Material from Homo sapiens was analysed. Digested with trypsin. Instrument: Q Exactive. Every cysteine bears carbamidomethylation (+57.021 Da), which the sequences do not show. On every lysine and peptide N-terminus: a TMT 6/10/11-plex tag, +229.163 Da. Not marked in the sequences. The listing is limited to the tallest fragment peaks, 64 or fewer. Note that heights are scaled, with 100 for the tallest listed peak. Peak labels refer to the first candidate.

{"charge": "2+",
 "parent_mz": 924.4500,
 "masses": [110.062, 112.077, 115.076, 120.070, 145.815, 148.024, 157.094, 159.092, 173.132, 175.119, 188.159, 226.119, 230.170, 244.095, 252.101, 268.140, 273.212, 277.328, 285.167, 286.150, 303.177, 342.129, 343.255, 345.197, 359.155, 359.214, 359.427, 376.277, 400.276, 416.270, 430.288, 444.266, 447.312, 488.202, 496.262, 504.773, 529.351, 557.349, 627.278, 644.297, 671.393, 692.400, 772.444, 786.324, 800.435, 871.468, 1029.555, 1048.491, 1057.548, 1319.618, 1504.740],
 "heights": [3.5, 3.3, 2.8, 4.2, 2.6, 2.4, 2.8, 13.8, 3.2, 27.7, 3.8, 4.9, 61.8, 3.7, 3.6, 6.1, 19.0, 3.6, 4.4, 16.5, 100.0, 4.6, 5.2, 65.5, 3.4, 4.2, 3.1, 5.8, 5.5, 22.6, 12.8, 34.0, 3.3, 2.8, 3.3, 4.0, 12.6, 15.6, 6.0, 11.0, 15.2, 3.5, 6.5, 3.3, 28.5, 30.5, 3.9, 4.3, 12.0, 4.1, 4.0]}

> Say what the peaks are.
y1	175.119
y2	303.177
y5	644.297
y8	1048.491
b1	345.197
b2	444.266
b3	557.349
b4	671.393
b5	800.435
b6	871.468
b7	1057.548
y2-H2O	285.167
y2-NH3	286.150
y5-NH3	627.278
a2	416.270
a3	529.351
a5	772.444
a7	1029.555
internal NE	244.095
internal PED	342.129
imm(W)	159.092
intact tag	230.170

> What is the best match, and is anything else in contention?
DVINEAWFPEDQR (confidence 0.90)

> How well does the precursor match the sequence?
By calculation the m/z is 924.4599, which means an error of -10.7 ppm.

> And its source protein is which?
Proprotein convertase subtilisin/kexin type 9 (PCSK9, Q8NBP7), residues 422 to 434.